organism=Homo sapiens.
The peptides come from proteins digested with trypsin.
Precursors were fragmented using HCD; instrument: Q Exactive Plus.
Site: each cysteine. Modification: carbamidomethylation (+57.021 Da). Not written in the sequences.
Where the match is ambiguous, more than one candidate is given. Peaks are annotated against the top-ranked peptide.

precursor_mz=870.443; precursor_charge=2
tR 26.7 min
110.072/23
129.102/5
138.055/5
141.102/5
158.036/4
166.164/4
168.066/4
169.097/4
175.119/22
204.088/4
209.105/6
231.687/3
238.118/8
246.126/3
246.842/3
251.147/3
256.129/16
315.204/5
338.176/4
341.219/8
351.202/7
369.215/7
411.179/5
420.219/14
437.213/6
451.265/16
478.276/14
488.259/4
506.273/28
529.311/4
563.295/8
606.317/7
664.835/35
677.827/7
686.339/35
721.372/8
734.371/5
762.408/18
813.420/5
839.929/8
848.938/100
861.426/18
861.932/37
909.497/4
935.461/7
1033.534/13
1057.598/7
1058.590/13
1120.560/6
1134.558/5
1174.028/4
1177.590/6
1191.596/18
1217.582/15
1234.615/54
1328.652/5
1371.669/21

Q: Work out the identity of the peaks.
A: 1234.615 [y14]; 861.932 [precursor-NH3++]; 686.339 [y15++]; 506.273 [b5]; 110.072 [immonium H]; 175.119 [y1]; 1371.669 [y15]; 762.408 [y8]; 861.426 [precursor-H2O++]; 256.129 [b3]; 1217.582 [y14-NH3]; 478.276 [a5]; 420.219 [y4]; 1033.534 [y11]; 563.295 [b6]; 341.219 [a4]; 238.118 [b3-H2O]; 369.215 [b4]; 606.317 [y6]; 351.202 [b4-H2O]; 677.827 [y15-NH3++]; 1177.590 [y13]; 1120.560 [y12]; 1134.558 [b13]; 141.102 [a2]; 734.371 [y16-NH3++]; 488.259 [b5-H2O]; 169.097 [b2]

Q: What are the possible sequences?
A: {"APSIHGGSGGR[+0.9840]GVSVSSAR": "probable"}